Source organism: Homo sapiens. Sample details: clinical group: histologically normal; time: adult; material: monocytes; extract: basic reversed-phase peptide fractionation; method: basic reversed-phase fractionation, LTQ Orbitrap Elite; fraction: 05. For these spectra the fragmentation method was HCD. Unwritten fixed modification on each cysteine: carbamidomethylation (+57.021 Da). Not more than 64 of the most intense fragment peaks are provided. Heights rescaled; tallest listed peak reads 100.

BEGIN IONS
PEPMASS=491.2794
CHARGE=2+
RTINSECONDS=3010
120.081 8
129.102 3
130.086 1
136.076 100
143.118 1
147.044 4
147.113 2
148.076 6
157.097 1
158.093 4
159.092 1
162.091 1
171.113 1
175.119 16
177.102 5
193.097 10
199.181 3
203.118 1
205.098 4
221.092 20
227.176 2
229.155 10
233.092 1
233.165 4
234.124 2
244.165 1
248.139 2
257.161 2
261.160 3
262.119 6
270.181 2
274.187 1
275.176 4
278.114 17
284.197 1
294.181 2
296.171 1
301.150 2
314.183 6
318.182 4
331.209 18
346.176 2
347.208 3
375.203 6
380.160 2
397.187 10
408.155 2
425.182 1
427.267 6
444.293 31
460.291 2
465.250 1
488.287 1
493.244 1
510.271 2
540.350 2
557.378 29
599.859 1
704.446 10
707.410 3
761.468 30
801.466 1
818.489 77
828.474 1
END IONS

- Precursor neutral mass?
  980.544 Da, found by subtracting 1.00728 from the m/z and multiplying the difference by 2.

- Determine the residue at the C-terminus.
  Arginine, written R.

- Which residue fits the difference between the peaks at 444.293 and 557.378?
  They sit 113.085 apart, and that matches leucine or isoleucine (L/I) (residue mass 113.084).

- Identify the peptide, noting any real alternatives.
  1. YGGFLLGVR	firm

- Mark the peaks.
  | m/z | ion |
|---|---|
| 120.081 | immonium F |
| 129.102 | internal-GV-CO |
| 136.076 | immonium Y |
| 143.118 | internal-LG-CO |
| 157.097 | internal-GV |
| 158.093 | y1-NH3 |
| 171.113 | internal-LG |
| 175.119 | y1 |
| 177.102 | internal-GF-CO |
| 193.097 | a2 |
| 199.181 | internal-LL-CO |
| 205.098 | internal-GF |
| 221.092 | b2 |
| 227.176 | internal-LL |
| 233.165 | internal-FL-CO |
| 257.161 | y2-NH3 |
| 261.160 | internal-FL |
| 262.119 | internal-GGF |
| 270.181 | internal-LGV |
| 274.187 | y2 |
| 278.114 | b3 |
| 284.197 | internal-LLG |
| 314.183 | y3-NH3 |
| 318.182 | internal-GFL |
| 331.209 | y3 |
| 375.203 | internal-GGFL |
| 397.187 | a4 |
| 425.182 | b4 |
| 427.267 | y4-NH3 |
| 444.293 | y4 |
| 540.350 | y5-NH3 |
| 557.378 | y5 |
| 704.446 | y6 |
| 761.468 | y7 |
| 801.466 | y8-NH3 |
| 818.489 | y8 |

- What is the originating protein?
  Coatomer subunit beta' (COPB2, P35606), residues 434 to 442.